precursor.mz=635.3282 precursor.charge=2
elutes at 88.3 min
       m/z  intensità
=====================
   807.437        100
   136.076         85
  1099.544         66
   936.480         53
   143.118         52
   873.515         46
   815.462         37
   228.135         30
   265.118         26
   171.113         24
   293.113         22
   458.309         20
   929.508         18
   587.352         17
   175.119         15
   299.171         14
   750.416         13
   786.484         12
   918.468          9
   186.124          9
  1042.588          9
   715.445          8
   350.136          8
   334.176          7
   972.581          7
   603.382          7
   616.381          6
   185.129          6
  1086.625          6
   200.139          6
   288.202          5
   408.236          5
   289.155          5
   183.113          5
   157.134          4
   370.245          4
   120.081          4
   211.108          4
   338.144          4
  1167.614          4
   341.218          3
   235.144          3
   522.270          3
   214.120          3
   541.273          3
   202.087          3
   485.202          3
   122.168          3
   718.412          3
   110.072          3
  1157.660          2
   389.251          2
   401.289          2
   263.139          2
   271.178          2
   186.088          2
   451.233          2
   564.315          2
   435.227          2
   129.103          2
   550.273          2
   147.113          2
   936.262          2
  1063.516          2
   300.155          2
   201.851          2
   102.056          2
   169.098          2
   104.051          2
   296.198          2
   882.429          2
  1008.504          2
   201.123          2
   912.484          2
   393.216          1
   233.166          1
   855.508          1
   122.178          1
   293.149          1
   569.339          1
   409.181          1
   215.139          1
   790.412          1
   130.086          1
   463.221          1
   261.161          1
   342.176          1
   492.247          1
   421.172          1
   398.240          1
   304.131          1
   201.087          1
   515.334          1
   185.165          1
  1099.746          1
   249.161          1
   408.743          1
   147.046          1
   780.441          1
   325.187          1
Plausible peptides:
* AVYEGYEGLLR (almost certain, 99%)
PTMs: none | Intensity explained: 61% | Cleavage: one end was not made by the enzyme
Fragment matches: 807.44: y7+, 136.08: immonium Y, 1099.54: y9+, 936.48: y8+, 143.12: a2+, 265.12: int(YE-CO), 171.11: b2+, 293.11: int(YE), 458.31: y4+, 587.35: y5+, 175.12: y1+, 750.42: y6+, 918.47: y8-H2O+, 350.14: int(YEG), 334.18: b3+, 288.20: y2+, 235.14: int(VY-CO), 541.27: y9-H2O++, 401.29: y3+, 263.14: int(VY), 271.18: y2-NH3+, 435.23: a4+, 550.27: y9++, 300.16: int(EGL), 102.06: immonium E, 569.34: y5-H2O+, 790.41: y7-NH3+, 463.22: b4+

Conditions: Digestion enzyme: trypsin. Spectra were acquired by HCD fragmentation.